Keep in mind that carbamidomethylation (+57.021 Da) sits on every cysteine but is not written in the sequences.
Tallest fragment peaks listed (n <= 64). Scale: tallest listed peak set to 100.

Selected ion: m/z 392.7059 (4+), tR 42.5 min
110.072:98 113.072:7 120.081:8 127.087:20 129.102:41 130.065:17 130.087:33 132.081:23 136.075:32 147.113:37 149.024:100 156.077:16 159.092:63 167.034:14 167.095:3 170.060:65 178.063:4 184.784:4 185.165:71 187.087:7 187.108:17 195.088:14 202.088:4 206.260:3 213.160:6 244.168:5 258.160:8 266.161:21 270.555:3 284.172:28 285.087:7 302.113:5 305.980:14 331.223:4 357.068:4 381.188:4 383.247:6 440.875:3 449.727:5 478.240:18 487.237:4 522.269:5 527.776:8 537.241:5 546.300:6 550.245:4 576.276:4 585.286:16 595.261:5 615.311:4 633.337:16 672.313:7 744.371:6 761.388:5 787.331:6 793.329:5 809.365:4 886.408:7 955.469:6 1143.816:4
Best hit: IVWDVGHQSYVHK (very strong, 99%)
Modifications: none
Calculated mass: 1566.7943 Da
Cleavages seen: 11 of 12
Protein: 1-deoxy-D-xylulose-5-phosphate synthase (dxs, Q18B68)
Protein positions: 68-80
Taxon: Clostridioides difficile
Order taken from the database: I1-V2
Annotated peaks:
110.072 98 immonium H
113.072 7 unknown
120.081 8 unknown
127.087 20 unknown
129.102 41 y1-H2O
130.065 17 unknown
130.087 33 y1-NH3
132.081 23 unknown
136.075 32 immonium Y
147.113 37 y1
149.024 100 unknown
156.077 16 unknown
159.092 63 immonium W
167.034 14 unknown
167.095 3 int GH-CO
170.060 65 unknown
178.063 4 unknown
184.784 4 unknown
185.165 71 a2
187.087 7 unknown
187.108 17 unknown
195.088 14 int GH
202.088 4 unknown
206.260 3 unknown
213.160 6 b2
244.168 5 unknown
258.160 8 unknown
266.161 21 y2-H2O
270.555 3 unknown
284.172 28 y2
285.087 7 unknown
302.113 5 int WD
305.980 14 unknown
331.223 4 unknown
357.068 4 unknown
381.188 4 unknown
383.247 6 y3
440.875 3 unknown
449.727 5 y7²⁺
478.240 18 y8²⁺
487.237 4 unknown
522.269 5 unknown
527.776 8 y9²⁺
537.241 5 unknown
546.300 6 y4
550.245 4 unknown
576.276 4 y10-H2O²⁺
585.286 16 y10²⁺
595.261 5 unknown
615.311 4 unknown
633.337 16 y5
672.313 7 unknown
744.371 6 y6-NH3
761.388 5 y6
787.331 6 unknown
793.329 5 unknown
809.365 4 unknown
886.408 7 unknown
955.469 6 y8
1143.816 4 unknown

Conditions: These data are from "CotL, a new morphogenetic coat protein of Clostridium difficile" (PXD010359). Organism of origin: Clostridioides difficile 630. The digest was prepared with trypsin. MS/MS on Q Exactive HF, fragmentation by HCD.